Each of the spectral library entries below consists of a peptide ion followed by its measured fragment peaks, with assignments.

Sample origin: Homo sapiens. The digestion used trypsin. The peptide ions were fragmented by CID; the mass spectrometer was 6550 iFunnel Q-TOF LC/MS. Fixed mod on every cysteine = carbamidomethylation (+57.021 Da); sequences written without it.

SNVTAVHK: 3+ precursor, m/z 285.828
57.057  9%
60.044  100% [a1]
70.063  13%
71.074  7%
72.080  68% [Imm-V]
74.058  5%
84.043  17%
84.081  26% [Imm-K-NH3]
86.095  57%
87.055  12% [Imm-N]
88.038  14%
102.056  8%
104.050  6%
105.066  10%
110.074  5%
111.091  9%
114.065  7%
115.049  7%
116.069  7%
120.081  25%
121.082  10%
129.102  42% [y1-H2O]
130.089  8% [y1-NH3]
141.103  9%
142.586  9%
143.118  5%
145.094  5%
147.113  29% [y1]
152.069  5%
156.075  14%
157.059  10%
173.092  11%
174.083  8%
185.058  7% [b2-NH3]
186.123  14%
197.099  9%
198.133  8%
202.081  40% [b2]
211.143  9%
218.149  45%
219.155  6%
227.642  18% [y4²⁺]
232.140  9%
234.113  6%
235.117  9%
236.594  7%
237.439  5%
237.613  7%
239.102  7%
239.155  6%
240.098  26%
244.110  10%
244.918  15%
250.149  20%
251.106  10%
254.147  14%
256.130  8%
259.142  10%
266.157  15%
272.171  6%
274.150  17%
274.487  19%
274.794  12%
276.642  6%
277.094  9%
277.137  23%
278.166  21% [y5²⁺]
280.150  60% [prec-NH3³⁺]
280.501  5%
282.103  5%
284.171  23% [y2]
288.199  5%
310.680  9%
314.187  22%
327.699  18% [y6²⁺]
328.196  7%
328.221  6%
329.151  5%
333.193  11%
336.157  6%
343.171  8%
343.233  9%
346.181  6% [b7-H2O²⁺]
353.176  12%
362.709  22%
368.701  8%
371.201  6%
376.209  23% [y7-NH3²⁺]
376.699  15%
384.182  5% [b4-H2O]
395.646  10%
397.211  6%
422.171  6%
454.276  9% [y4]
485.212  10%
537.303  5%
555.324  12% [y5]
556.317  6%
596.215  5%
1175.762  8%
How sure: almost certain, 99%

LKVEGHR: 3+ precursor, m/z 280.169
59.049  3%
70.065  5%
72.081  22% [Imm-V]
73.083  3% [Imm-V+i]
84.080  21% [Imm-K-NH3]
85.085  4% [Imm-K-NH3+i]
86.096  100% [Imm-L/I]
86.162  2%
86.404  2%
88.039  9%
88.111  2%
101.105  4%
102.057  10%
110.070  9% [Imm-H]
120.079  2%
128.762  3%
129.102  76%
129.334  2%
130.102  8%
141.101  2%
147.111  8%
156.589  6% [y2²⁺]
158.114  3%
175.117  6% [y1]
181.106  5%
183.150  5%
185.102  24% [y3²⁺]
185.161  3%
188.038  4%
194.027  3%
195.086  2% [int. GH]
196.143  3%
197.166  5%
198.130  7%
201.126  5%
206.082  2%
211.146  4%
214.120  2%
229.118  11% [int. VE]
236.799  7%
241.120  3%
241.153  2%
242.626  2%
245.141  2%
249.505  3%
249.625  3% [y4²⁺]
249.677  3%
250.165  3%
255.076  3%
260.644  5%
262.857  3%
263.139  2%
265.433  3%
266.777  10%
270.628  5%
270.665  2%
271.648  4%
271.667  3%
274.164  13% [prec-H2O³⁺]
274.492  6% [prec-NH3³⁺]
299.159  31% [y5²⁺]
299.335  2%
300.169  6%
304.648  3%
312.175  2% [y2]
314.142  2%
319.181  2%
323.145  4%
334.144  2%
337.162  2%
338.623  5%
340.191  2%
341.251  2% [b3]
354.200  6% [y6-H2O²⁺]
354.689  12% [y6-NH3²⁺]
359.182  2%
361.197  3%
363.204  31% [y6²⁺]
363.710  29%
363.775  2%
364.453  2%
368.688  3%
369.194  16% [y3]
370.204  4%
374.236  3%
384.224  2%
385.205  3%
386.236  2%
402.181  2%
403.269  2%
419.194  2%
440.211  2%
446.269  2%
456.231  2%
480.237  4% [y4-H2O]
481.220  3% [y4-NH3]
498.242  20% [y4]
597.305  7% [y5]
598.315  1%
985.419  3%
How sure: almost certain, 99%

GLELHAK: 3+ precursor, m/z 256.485
60.044  46%
60.372  9%
64.157  3%
71.068  11%
73.083  8%
83.725  4%
84.045  5%
84.079  12% [Imm-K-NH3]
86.097  91% [Imm-L/I]
87.094  15%
93.047  3%
93.068  5%
110.070  19% [Imm-H]
110.384  3%
123.116  4%
129.102  18% [y1-H2O]
130.086  5% [y1-NH3]
139.067  12%
140.067  10%
143.117  52% [a2]
143.143  3%
144.123  4%
147.114  8% [y1]
155.113  3%
171.111  24% [b2]
175.119  27%
175.238  3%
175.392  2%
175.707  4%
178.106  2% [y3²⁺]
178.607  5%
181.109  5%
186.160  8%
187.071  8%
194.889  4%
197.123  11%
214.912  7%
214.981  3%
215.140  14%
216.140  4%
218.146  5% [y2]
220.011  3%
223.896  7%
229.114  5%
233.140  9%
234.649  9% [y4²⁺]
237.478  74%
237.563  3%
238.054  3%
238.287  2%
238.335  7%
239.858  6%
241.803  14%
242.458  29%
242.714  23%
242.786  31%
243.094  3%
243.137  9%
248.415  2%
249.430  22%
251.152  3%
258.588  4%
268.179  2%
271.523  2%
274.132  8%
277.651  16%
282.153  8%
290.166  100% [y5-H2O²⁺]
290.460  3%
291.054  3%
291.164  12%
291.207  3%
299.166  47% [y5²⁺]
312.648  4%
318.189  8%
319.640  10%
324.142  11%
327.201  2%
327.651  5%
333.021  2%
334.191  14%
339.211  2%
339.381  3%
341.661  21%
349.666  8%
355.215  5% [y3]
355.707  5% [y6²⁺]
380.187  7% [int. ELH]
381.219  2%
388.219  15%
400.248  9%
451.239  10%
469.231  5%
470.287  2%
510.195  2%
561.310  5%
578.213  2%
597.332  3% [y5]
1232.483  4%
1542.067  4%
How sure: almost certain, 99%

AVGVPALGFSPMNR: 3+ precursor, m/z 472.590
60.043  35% [Imm-S]
70.064  51% [Imm-P]
72.080  100% [Imm-V]
86.096  85% [Imm-L/I]
110.071  6%
112.087  12% [Imm-R-NH3]
120.080  86% [Imm-F]
129.101  27%
136.073  10%
141.103  10% [int. PA-CO]
143.118  63% [a2]
156.097  7%
157.071  10%
169.096  33% [int. PA]
171.114  48% [b2]
175.119  36% [y1]
177.101  15%
185.164  57%
186.092  11%
196.060  7%
205.102  6%
207.112  11% [int. FS-CO]
211.629  6%
213.158  15%
228.130  19% [b3]
232.138  10%
233.161  19%
235.107  14% [int. FS]
241.100  6%
244.125  8%
255.193  9%
258.165  10%
259.127  43% [y4²⁺]
259.632  17%
269.170  8%
282.178  11% [int. PAL]
285.128  6%
299.207  26% [a4]
302.650  23% [y5²⁺]
302.695  7%
327.201  25% [b4]
328.185  17%
339.204  9%
339.238  7%
340.191  9%
367.692  7%
376.687  11%
381.140  8%
390.177  12%
401.284  8%
414.179  8%
430.713  9%
438.265  20%
443.193  6%
447.224  12%
448.201  14%
449.235  10%
452.897  8%
454.846  8%
457.449  10%
457.728  10%
458.380  13%
462.236  9%
463.018  9%
466.271  15%
474.260  7%
486.269  7% [int. PALGF]
495.302  11% [b6]
496.251  13%
500.230  7% [y4-NH3]
500.275  11%
504.232  10%
510.236  6%
515.797  8%
517.252  80% [y4]
543.811  8%
544.327  12%
545.273  73% [y10²⁺]
545.783  16%
553.937  13%
560.240  6%
573.307  9%
579.317  9%
601.326  33%
602.789  7%
604.286  34% [y5]
622.323  7%
623.320  7% [y12²⁺]
634.818  9%
648.383  7%
648.661  8%
658.375  19%
665.389  11% [b8]
751.354  19% [y6]
759.789  6%
808.370  29% [y7]
812.458  6% [b9]
921.456  12% [y8]
992.504  9% [y9]
1135.388  7%
How sure: almost certain, 99%

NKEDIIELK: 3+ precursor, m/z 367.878
69.069  6%
70.065  3%
74.059  2% [y1²⁺]
83.060  3%
84.046  2%
84.079  5% [Imm-K-NH3]
86.096  100% [Imm-L/I]
86.158  3%
87.058  4%
87.098  6% [Imm-L/I+i]
88.039  5% [Imm-D]
102.054  6% [Imm-E]
102.075  4%
111.075  2%
120.080  3%
127.088  2%
129.102  10% [y1-H2O]
130.103  3%
133.059  2%
136.074  2%
138.049  3%
147.111  10% [y1]
156.112  4%
164.589  6%
186.064  5%
189.088  2%
197.130  2%
199.141  2%
202.075  3%
203.128  4%
224.171  2%
227.174  3% [int. II]
230.113  4%
234.139  4%
235.651  2%
243.136  9%
244.109  8% [b4²⁺]
246.078  4%
251.667  6% [y4²⁺]
260.131  3%
260.196  23% [y2]
278.137  4%
283.626  3%
286.136  3%
286.654  11%
287.161  4% [y7³⁺]
290.205  2%
291.669  3%
296.191  2%
302.152  3%
303.164  4%
328.686  3%
334.191  6%
345.158  5%
351.660  4%
353.497  4%
360.123  2%
361.218  2%
361.505  3%
361.829  4%
362.164  5%
365.225  2%
371.227  10% [y3-H2O]
372.193  2% [b3]
380.201  2%
389.184  3%
389.238  10% [y3]
391.250  2%
394.199  3%
400.228  3%
401.678  2%
412.302  2%
414.261  5%
414.678  3%
439.741  5%
457.240  3%
459.230  3%
461.291  3%
470.240  2%
476.721  3%
480.010  2%
487.212  22% [b4]
494.284  5% [y8²⁺]
499.261  4%
500.774  2%
502.320  24% [y4]
504.310  2%
504.339  2%
512.308  4%
519.537  5%
572.303  2% [a5]
582.279  3% [b5-H2O]
585.276  4%
600.291  14% [b5]
601.308  5%
618.354  2%
620.358  3%
621.315  2%
643.352  2%
844.415  2%
How sure: almost certain, 99%

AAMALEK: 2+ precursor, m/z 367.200
56.049  3%
60.044  2%
61.011  3%
70.065  1%
72.043  1%
72.081  1%
74.060  2%
84.043  2% [Imm-E-H2O]
84.080  11% [Imm-K-NH3]
85.065  1%
86.096  19% [Imm-L/I]
88.038  1%
101.107  1% [Imm-K]
102.054  4% [Imm-E]
104.053  56% [Imm-M]
115.086  100% [a2]
115.126  1%
127.086  6%
129.102  13% [y1-H2O]
130.068  2%
130.086  5% [y1-NH3]
130.100  2%
136.075  2%
143.081  77% [b2]
147.077  2%
147.112  17% [y1]
157.133  4% [int. AL-CO]
161.092  1%
168.096  1%
171.112  1%
174.129  1%
175.088  15% [int. AM-CO]
175.118  6%
185.127  4% [int. AL]
197.129  2%
201.102  2%
203.085  15% [int. AM]
204.086  3% [int. AM+i]
215.136  3%
229.099  6%
239.111  2%
240.133  5%
241.116  2%
243.137  1%
246.127  1% [a3]
255.177  4%
258.145  8% [y2-H2O]
272.161  3%
272.652  1%
274.121  6% [b3]
276.154  12% [y2]
296.158  11% [y5²⁺]
314.167  4% [int. ALE]
316.168  8% [int. MAL]
317.167  2%
322.172  1%
331.679  3% [y6²⁺]
336.644  1%
336.671  2%
343.637  1%
345.158  2% [b4]
358.702  1%
359.208  2%
387.198  1%
389.237  13% [y3]
415.756  2%
444.255  1%
445.214  3%
446.211  2%
460.274  35% [y4]
468.698  1%
478.296  2%
489.246  1%
491.304  2%
516.243  1%
517.236  1%
518.296  1%
547.235  1%
556.237  1%
573.300  1% [y5-H2O]
591.314  62% [y5]
662.350  17% [y6]
How sure: almost certain, 99%